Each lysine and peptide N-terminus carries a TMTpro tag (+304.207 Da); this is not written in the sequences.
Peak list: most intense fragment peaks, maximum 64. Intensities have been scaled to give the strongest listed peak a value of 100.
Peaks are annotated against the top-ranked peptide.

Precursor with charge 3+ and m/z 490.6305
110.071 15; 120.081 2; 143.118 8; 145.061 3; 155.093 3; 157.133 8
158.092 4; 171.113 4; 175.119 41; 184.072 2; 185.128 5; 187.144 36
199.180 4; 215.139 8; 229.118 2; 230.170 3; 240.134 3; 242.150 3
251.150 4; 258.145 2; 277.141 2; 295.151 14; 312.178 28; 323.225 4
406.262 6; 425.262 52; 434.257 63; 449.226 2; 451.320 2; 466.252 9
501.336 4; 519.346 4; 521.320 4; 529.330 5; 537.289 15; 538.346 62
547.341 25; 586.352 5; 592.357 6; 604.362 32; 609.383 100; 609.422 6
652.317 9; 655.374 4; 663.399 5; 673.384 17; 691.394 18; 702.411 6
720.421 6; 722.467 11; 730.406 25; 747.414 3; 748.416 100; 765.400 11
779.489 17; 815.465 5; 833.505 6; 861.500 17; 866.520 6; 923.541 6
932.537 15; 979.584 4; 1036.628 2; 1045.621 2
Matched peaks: 110.071 is H immonium; 143.118 is int LG-CO; 145.061 is int GS; 157.133 is int LA-CO; 158.092 is y1-NH3; 171.113 is int LG; 175.119 is y1; 185.128 is int LA; 240.134 is int LGS-H2O; 242.150 is int GLA; 251.150 is int IH; 258.145 is int LGS; 295.151 is y2-NH3; 312.178 is y2; 406.262 is a1; 425.262 is y3; 434.257 is b1; 519.346 is a2; 521.320 is y4-NH3; 529.330 is b2-H2O; 538.346 is y4; 547.341 is b2; 586.352 is b3-H2O; 592.357 is y5-NH3; 604.362 is b3; 609.383 is y5; 663.399 is a4; 673.384 is b4-H2O; 691.394 is b4; 720.421 is a5; 722.467 is y6; 730.406 is b5-H2O; 748.416 is b5; 779.489 is y7; 833.505 is a6; 861.500 is b6; 866.520 is y8; 923.541 is y9; 932.537 is b7; 1036.628 is y10; 1045.621 is b8
Peptide: ELGSGLALIHR (99%)
Mods: only the fixed ones; Chemical formula: C59[13C]7H113N17[15N]2O18; Explained intensity: 84%; Source protein: Receptor tyrosine-protein kinase erbB-2 (Erbb2, P70424); Location: 461-471; Protein's organism: Mus musculus; Order not shown by the fragments: none

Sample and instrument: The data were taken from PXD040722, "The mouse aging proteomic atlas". The sample under study is from Mus musculus. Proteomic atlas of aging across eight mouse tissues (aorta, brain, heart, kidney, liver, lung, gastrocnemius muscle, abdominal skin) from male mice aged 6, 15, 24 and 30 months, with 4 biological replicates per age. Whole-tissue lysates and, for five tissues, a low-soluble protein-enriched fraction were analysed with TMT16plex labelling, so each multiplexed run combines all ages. The sample: strain: C57BL/6J; genotype: wild type; mixed in run: ages 6, 15, 24 and 30 months. The proteins underwent trypsin digestion. Tandem mass spectra were obtained on Orbitrap Fusion Lumos.